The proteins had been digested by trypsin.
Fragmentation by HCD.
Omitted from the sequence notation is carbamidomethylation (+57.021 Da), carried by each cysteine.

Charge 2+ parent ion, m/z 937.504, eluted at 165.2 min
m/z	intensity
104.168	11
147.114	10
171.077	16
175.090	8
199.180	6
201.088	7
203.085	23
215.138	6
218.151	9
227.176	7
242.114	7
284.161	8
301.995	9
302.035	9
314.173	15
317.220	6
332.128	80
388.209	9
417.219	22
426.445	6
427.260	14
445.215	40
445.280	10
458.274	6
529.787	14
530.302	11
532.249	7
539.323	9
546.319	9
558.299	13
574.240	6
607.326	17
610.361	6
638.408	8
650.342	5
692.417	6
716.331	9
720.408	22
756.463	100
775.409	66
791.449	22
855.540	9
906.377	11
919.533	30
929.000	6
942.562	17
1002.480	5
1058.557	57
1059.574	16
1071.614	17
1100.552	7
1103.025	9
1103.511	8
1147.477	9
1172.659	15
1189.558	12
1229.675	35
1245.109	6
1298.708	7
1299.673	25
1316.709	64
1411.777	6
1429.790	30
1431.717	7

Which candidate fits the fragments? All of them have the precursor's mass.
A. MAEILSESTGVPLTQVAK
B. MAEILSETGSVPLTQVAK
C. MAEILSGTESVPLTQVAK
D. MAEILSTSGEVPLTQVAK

Select C (MAEILSGTESVPLTQVAK). Matched ions (b and y): 14 for A, 15 for B, 17 for C and 14 for D.

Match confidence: 99%
Assignments: 147.11: y1; 175.09: a2; 199.18: int(IL-CO); 201.09: int(AE); 203.09: b2; 215.14: int(LT); 218.15: y2; 227.18: int(IL); 284.16: int(SVP); 314.17: int(AEI); 317.22: y3; 332.13: b3; 417.22: a4; 445.22: b4; 445.28: y4; 530.30: a5; 539.32: int(PLTQV); 546.32: y5; 558.30: b5; 610.36: int(PLTQVA); 650.34: y13-NH3++; 756.46: y7; 855.54: y8; 929.00: parent-NH3++; 942.56: y9; 1071.61: y10; 1172.66: y11; 1229.68: y12; 1298.71: y13-H2O; 1299.67: y13-NH3; 1316.71: y13; 1411.78: y14-H2O; 1429.79: y14